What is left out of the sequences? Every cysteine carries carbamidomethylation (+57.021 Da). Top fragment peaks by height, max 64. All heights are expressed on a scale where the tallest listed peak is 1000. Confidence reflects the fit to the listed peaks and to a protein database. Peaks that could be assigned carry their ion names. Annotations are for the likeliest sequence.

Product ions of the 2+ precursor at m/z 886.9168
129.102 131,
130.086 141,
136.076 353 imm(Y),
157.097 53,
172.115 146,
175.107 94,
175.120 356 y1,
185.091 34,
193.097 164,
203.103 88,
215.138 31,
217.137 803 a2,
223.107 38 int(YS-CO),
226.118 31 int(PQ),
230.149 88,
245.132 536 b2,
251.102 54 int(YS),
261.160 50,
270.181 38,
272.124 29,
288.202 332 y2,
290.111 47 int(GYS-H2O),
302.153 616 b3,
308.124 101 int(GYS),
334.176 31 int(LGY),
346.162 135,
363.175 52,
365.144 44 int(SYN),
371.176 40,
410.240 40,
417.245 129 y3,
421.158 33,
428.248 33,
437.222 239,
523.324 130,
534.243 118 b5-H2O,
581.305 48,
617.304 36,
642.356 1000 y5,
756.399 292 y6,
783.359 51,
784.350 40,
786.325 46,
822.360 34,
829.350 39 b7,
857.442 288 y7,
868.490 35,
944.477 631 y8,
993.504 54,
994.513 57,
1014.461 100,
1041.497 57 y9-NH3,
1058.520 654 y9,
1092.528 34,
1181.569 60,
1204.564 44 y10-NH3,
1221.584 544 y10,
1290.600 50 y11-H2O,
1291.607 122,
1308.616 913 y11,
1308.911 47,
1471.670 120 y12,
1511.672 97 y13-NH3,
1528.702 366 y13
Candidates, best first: {"MLGYSYNSTNPQEIR": "99%"}
Modified residues: none | Mass error: -0.5 ppm | Explained intensity: 77% | Backbone bonds with an ion: 12 of 14 | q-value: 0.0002 | Observed mass: 1771.819 Da | Residues the ladder does not order: M1-L2, P11-Q12

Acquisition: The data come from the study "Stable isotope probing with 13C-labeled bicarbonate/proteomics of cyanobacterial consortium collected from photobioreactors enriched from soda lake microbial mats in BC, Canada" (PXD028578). The sample was obtained from Phormidium sp. OSCR. Cell pellets lysed in SDT buffer with bead beating and heating; FASP tryptic digestion; nanoLC on 50 cm PepMap C18 column, 260 min gradient, Q Exactive Plus Orbitrap; 13C/12C of peptides by Calis-p. The sample: material: cell pellet; treatment: 13C-bicarbonate (2% 13C); setting: stirred photobioreactor, 16:8 h light:dark. Cleaved with trypsin. The fragmentation method was HCD.